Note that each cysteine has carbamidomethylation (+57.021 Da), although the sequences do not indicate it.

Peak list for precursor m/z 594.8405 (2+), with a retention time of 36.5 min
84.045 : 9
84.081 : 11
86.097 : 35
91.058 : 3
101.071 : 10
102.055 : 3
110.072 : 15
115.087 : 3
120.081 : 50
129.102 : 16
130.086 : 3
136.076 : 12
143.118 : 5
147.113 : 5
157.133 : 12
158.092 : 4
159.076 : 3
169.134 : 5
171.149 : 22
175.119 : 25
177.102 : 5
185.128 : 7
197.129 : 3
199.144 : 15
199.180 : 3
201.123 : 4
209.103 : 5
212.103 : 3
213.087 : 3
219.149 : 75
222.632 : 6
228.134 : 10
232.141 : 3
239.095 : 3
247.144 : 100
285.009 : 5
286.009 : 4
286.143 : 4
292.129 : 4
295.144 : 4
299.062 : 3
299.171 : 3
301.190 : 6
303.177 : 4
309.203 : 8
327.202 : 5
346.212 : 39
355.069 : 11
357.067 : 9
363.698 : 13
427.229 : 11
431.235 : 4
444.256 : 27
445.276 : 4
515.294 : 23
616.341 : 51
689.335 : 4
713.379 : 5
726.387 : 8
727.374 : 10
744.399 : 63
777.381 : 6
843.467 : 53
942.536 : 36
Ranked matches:
1. FVVVQTAPATR - 0.99
Calculated monoisotopic mass: 1187.6663 Da; Error: +0.2 ppm; Share of listed intensity explained: 72%; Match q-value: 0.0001; Neutral mass: 1187.666 Da; Residues whose order the peaks leave open: F1-V2, P8-T10
Identified fragments: 175.119 -> y1 +R | 444.256 -> y4 +PAT | 515.294 -> y5 +A | 616.341 -> y6 +T | 744.399 -> y7 +Q | 843.467 -> y8 +V | 942.536 -> y9 +V | 247.144 -> b2 +FV | 346.212 -> b3 +V | 445.276 -> b4 +V | 158.092 -> y1-NH3 | 427.229 -> y4-NH3 | 726.387 -> y7-H2O | 727.374 -> y7-NH3 | 363.698 -> y7-H2O++ | 219.149 -> a2 | 171.149 -> int. VV-CO | 199.144 -> int. VV | 228.134 -> int. VQ | 327.202 -> int. VVQ | 84.045 -> Imm-Q-NH3 | 101.071 -> Imm-Q | 120.081 -> Imm-F

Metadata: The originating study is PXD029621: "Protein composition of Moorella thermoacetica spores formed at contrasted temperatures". The material is from Moorella thermoacetica ATCC 39073. Experimental condition: strain: ATCC 39073; material: spores; treatment: sporulation at 55 °C; medium: meat liver agar; extract: total spore protein extract. For digestion, trypsin was used. The spectra come from Exactive Plus, and fragmentation was by HCD.